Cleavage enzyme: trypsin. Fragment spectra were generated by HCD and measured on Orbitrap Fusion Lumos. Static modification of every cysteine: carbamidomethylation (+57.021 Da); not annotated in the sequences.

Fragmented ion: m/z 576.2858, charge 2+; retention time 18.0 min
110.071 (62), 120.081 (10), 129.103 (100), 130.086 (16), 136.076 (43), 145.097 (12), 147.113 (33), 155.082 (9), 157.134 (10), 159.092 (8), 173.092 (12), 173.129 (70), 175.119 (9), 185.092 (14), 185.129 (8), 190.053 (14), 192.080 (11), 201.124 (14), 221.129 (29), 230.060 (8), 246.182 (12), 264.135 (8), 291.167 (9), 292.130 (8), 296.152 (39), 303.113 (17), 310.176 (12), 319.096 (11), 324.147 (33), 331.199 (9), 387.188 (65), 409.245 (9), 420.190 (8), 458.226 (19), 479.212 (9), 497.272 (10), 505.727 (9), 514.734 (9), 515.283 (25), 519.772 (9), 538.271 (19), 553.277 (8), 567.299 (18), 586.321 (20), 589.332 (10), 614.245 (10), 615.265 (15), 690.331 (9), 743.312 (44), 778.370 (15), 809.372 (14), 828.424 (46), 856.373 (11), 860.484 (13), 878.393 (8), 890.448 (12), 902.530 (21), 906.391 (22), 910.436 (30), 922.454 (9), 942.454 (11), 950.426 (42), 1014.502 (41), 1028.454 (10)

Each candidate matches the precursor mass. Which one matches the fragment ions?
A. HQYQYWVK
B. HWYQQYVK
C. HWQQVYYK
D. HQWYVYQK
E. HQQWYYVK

It's B: HWYQQYVK. Matches (b and y ions) = 4 for A, 8 for B, 5 for C, 3 for D and 6 for E.

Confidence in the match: confident
Peak labels: imm. H at 110.071, y1-H2O at 129.103, y1-NH3 at 130.086, imm. Y at 136.076, y1 at 147.113, imm. W at 159.092, y2 at 246.182, a2 at 296.152, b2 at 324.147, y3 at 409.245, internal-YQQ at 420.190, b4 at 615.265, y6 at 828.424, a6 at 878.393, b6 at 906.391, y7 at 1014.502